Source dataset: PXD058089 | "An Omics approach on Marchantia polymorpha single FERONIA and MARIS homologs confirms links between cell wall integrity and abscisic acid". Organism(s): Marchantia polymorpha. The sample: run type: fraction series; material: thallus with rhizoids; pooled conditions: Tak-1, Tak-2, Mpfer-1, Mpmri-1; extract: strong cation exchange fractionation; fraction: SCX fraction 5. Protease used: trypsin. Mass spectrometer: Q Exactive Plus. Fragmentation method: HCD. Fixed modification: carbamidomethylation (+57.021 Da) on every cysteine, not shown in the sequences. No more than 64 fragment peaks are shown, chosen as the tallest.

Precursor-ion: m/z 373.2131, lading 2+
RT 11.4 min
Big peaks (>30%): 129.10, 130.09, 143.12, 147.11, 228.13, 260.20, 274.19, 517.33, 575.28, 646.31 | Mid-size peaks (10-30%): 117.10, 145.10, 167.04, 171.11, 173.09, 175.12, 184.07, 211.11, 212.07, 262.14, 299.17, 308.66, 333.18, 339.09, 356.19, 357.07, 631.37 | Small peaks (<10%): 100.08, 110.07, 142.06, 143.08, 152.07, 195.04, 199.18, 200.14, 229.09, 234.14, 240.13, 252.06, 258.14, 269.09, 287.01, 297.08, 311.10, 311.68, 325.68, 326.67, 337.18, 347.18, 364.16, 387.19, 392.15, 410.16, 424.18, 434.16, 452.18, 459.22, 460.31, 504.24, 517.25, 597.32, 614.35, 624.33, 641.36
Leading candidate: NNGSIIK (98%)
Modified residues: none
Mass error: -1.8 ppm
Bond coverage: 5 of 6
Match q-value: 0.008
Taxon: Marchantia polymorpha
Residues whose order the peaks leave open: S4-I5
Fragment matches: y1 = 147.11 | y2 = 260.20 | y4 = 460.31 | y5 = 517.33 | y6 = 631.37 | b2 = 229.09 | y1-H2O = 129.10 | y1-NH3 = 130.09 | y6-NH3 = 614.35 | b2-NH3 = 212.07 | b3-NH3 = 269.09 | int GSI-H2O = 240.13 | int GSI = 258.14